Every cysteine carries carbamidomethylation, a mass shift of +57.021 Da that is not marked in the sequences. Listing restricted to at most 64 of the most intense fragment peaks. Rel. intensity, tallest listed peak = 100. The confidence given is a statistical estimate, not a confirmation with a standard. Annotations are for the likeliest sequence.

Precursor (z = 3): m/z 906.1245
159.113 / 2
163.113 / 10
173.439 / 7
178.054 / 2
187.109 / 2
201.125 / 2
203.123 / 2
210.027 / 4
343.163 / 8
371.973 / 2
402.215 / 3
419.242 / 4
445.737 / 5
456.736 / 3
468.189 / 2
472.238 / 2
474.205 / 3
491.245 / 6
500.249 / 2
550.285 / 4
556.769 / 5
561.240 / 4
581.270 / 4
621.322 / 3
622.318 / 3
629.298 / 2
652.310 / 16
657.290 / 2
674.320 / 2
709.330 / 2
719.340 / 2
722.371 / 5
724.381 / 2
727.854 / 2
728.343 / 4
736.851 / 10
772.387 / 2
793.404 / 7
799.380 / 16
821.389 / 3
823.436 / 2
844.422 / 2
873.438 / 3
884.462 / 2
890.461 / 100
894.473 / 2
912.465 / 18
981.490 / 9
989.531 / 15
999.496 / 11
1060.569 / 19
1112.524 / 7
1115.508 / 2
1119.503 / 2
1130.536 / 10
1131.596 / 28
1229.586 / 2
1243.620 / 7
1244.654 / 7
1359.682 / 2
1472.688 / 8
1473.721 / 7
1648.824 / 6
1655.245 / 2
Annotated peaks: 890.46 [y8], 1131.60 [y11], 1060.57 [y10], 912.47 [b8], 799.38 [b7], 652.31 [b6], 989.53 [y9], 999.50 [b9], 1130.54 [b10], 736.85 [b13++], 981.49 [b9-H2O], 343.16 [int. LND], 1472.69 [b13], 1112.52 [b10-H2O], 793.40 [y7], 1243.62 [b11], 491.25 [b9-H2O++], 556.77 [b10-H2O++], 722.37 [y6], 445.74 [y8++], 728.34 [b13-NH3++], 419.24 [y3], 581.27 [b5], 550.29 [y4], 622.32 [b11++], 456.74 [b8++], 621.32 [y5], 474.21 [int. MLND], 873.44 [y8-NH3], 402.22 [y3-NH3], 500.25 [b9++], 468.19 [b4], 201.13 [int. LS]
First choice: HSQDLAFLSMLNDIAAVPATAMPFR 99%
Modified residues: none
Calculated mass: 2715.3513 Da
Cleavages seen: 18 of 24
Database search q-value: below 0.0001
Organism: Homo sapiens
Measured neutral mass: 2715.352 Da
Residues the ladder does not order: H1-D4, N12-D13, P23-R25

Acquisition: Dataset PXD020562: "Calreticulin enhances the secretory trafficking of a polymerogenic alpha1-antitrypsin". Organism of origin: Homo sapiens. Sample details: strain: Huh7.5; material: hepatoma cells; treatment: transfected with eYFP-ATZ; extract: GFP-Trap pull-down of eYFP-ATZ. Peptides were produced with trypsin as the protease. Spectra were acquired by HCD fragmentation.